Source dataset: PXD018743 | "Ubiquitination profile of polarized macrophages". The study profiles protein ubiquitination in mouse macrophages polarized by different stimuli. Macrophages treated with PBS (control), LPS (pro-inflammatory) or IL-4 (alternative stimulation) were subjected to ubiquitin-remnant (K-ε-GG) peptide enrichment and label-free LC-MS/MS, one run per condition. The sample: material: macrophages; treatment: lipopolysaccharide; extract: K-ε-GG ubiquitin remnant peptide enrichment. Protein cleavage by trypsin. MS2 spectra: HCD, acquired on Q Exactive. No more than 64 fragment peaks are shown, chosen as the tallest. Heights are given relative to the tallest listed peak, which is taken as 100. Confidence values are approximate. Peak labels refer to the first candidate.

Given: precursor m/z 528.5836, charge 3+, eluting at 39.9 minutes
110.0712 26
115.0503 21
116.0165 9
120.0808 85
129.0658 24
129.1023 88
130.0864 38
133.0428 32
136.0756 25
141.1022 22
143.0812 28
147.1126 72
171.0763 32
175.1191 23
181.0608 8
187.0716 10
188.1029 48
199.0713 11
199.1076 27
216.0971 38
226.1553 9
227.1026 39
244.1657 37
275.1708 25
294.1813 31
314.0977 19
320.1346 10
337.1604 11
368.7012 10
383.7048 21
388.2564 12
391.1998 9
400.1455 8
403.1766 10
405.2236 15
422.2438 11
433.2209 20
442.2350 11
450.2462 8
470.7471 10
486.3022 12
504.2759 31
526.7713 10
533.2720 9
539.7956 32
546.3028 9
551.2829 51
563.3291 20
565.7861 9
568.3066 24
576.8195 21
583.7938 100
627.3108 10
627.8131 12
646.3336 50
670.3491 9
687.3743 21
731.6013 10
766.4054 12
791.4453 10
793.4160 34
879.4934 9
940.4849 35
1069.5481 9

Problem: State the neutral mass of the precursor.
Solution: Evaluating 3 × (m/z − 1.00728) gives 1582.729 Da.

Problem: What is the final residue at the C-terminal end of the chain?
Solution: Residue: lysine (K).

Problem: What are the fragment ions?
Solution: 147.1126 y1, 294.1813 y2, 422.2438 y3, 551.2829 y4, 793.4160 y5, 940.4849 y6, 470.7471 y6++, 583.7938 y8++, 627.3108 y9++, 216.0971 b2, 129.1023 y1-H2O, 130.0864 y1-NH3, 533.2720 y4-H2O, 199.0713 b2-NH3, 314.0977 b3-NH3, 400.1455 b4-H2O, 188.1029 a2, 199.1076 int PE-CO, 227.1026 int PE, 120.0808 Imm-F, 627.8131 y9++ 13C

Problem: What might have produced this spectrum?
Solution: NTDSPEFK[GG]EQFK
Est. probability: 0.99

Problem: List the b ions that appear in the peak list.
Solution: b2.

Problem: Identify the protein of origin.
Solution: Coiled-coil and C2 domain-containing protein 1A (Cc2d1a, Q8K1A6), residues 697 to 708.

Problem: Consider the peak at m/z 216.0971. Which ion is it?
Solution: That's b2 at m/z 216.0971, in other words the first 2 residues (NT), charge 1+.